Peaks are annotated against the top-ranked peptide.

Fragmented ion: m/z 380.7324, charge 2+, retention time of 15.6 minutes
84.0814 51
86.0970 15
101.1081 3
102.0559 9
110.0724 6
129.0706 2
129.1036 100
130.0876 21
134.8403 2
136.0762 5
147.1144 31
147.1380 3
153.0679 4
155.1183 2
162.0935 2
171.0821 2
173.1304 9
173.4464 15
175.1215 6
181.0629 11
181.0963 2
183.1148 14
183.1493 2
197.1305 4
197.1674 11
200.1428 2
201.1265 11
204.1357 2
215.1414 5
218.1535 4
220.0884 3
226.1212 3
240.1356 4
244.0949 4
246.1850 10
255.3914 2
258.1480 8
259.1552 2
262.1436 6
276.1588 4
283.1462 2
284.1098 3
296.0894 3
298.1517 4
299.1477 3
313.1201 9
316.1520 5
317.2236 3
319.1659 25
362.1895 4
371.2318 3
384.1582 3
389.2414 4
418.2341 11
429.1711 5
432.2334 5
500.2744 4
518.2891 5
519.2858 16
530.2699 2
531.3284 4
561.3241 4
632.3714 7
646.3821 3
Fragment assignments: 84.0814 [immonium K-NH3], 86.0970 [immonium L/I], 101.1081 [a1], 129.1036 [y1-H2O], 130.0876 [y1-NH3], 147.1144 [y1], 240.1356 [internal TVG-H2O], 258.1480 [internal TVG], 262.1436 [y2], 319.1659 [y3], 371.2318 [internal ITVG], 418.2341 [y4], 519.2858 [y5], 632.3714 [y6]
Rank 1: KITVGDK
ID confidence: almost certain
Also possible: -
Mods: none; Calculated mass: 759.4491 Da; Precursor mass error: +1.6 ppm; Intensity explained: 56%; Bonds covered: 6 of 6; Species: Fusobacterium nucleatum; Neutral mass: 759.450 Da; Residues the ladder does not order: none

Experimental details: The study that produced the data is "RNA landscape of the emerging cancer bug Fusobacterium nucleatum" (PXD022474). The sample material stems from Fusobacterium nucleatum subsp. nucleatum ATCC 23726. The sample: strain: ATCC 23726. Cleaved with trypsin. Run on Orbitrap Fusion, fragmented with HCD.